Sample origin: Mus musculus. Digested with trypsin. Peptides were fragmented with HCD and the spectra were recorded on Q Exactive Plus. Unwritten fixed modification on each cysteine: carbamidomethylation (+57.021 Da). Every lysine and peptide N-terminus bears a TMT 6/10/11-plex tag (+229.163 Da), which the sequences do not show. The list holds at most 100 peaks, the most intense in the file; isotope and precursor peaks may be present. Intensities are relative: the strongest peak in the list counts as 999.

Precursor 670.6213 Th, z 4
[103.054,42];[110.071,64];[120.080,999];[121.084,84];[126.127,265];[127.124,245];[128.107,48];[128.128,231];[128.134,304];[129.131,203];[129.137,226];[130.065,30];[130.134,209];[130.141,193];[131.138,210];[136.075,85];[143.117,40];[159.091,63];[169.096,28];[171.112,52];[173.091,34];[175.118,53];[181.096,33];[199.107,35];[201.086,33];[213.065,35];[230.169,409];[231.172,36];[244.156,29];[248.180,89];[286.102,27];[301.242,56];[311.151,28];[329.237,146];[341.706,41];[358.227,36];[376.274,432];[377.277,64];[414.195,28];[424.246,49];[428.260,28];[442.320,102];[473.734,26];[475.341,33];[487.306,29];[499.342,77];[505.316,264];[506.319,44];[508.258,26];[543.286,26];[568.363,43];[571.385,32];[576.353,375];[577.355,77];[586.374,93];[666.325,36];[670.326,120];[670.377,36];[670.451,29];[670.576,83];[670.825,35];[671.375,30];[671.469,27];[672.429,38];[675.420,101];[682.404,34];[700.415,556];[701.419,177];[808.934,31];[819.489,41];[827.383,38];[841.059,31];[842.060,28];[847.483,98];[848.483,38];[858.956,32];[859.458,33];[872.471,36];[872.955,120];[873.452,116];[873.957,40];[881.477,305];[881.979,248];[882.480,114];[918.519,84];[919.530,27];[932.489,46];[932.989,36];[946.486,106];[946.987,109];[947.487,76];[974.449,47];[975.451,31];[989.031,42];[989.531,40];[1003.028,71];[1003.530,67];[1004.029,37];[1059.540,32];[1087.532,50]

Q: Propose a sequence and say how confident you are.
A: VIGSNFAPTVERDEFLVAEK - 99%

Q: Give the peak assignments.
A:
120.080 → F immonium
121.084 → F immonium 13C
126.127 → reporter ion
127.124 → reporter ion
128.128 → reporter ion
128.134 → reporter ion
129.131 → reporter ion
129.137 → reporter ion
130.134 → reporter ion
130.141 → reporter ion
131.138 → reporter ion
143.117 → int(IG-28)
169.096 → int(AP)
171.112 → int(IG)
173.091 → int(AE-28)
181.096 → int(PT-18)
199.107 → int(PT)
201.086 → int(AE)
230.169 → whole tag
231.172 → whole tag 13C
244.156 → y_2-18^2+
301.242 → a_1
329.237 → b_1
376.274 → y_1
377.277 → y_1 13C
442.320 → b_2
487.306 → y_2-18
499.342 → b_3
505.316 → y_2
506.319 → y_2 13C
568.363 → b_4-18
576.353 → y_3
577.355 → y_3 13C
586.374 → b_4
675.420 → y_4
682.404 → b_5-18
700.415 → b_5
701.419 → b_5 13C
819.489 → a_6
847.483 → b_6
848.483 → b_6 13C
872.471 → y_13-18^2+
872.955 → b_14^2+
873.452 → b_14^2+ 13C
873.957 → b_14^2+ 13C2
881.477 → y_13^2+
881.979 → y_13^2+ 13C
882.480 → y_13^2+ 13C2
918.519 → b_7
919.530 → b_7 13C
946.486 → b_15^2+
946.987 → b_15^2+ 13C
947.487 → b_15^2+ 13C2
1003.028 → b_16^2+
1003.530 → b_16^2+ 13C
1004.029 → b_16^2+ 13C2

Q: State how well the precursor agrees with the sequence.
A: The mass error is -4.6 ppm, as the calculated m/z is 670.6244.

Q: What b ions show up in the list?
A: b1, b2, b3, b4, b5, b6, b7, b14, b15 and b16.

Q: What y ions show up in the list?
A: y1, y2, y3, y4 and y13.

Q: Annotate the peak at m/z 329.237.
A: m/z 329.237 is identified as b_1, representing the first residue (V), charge 1+.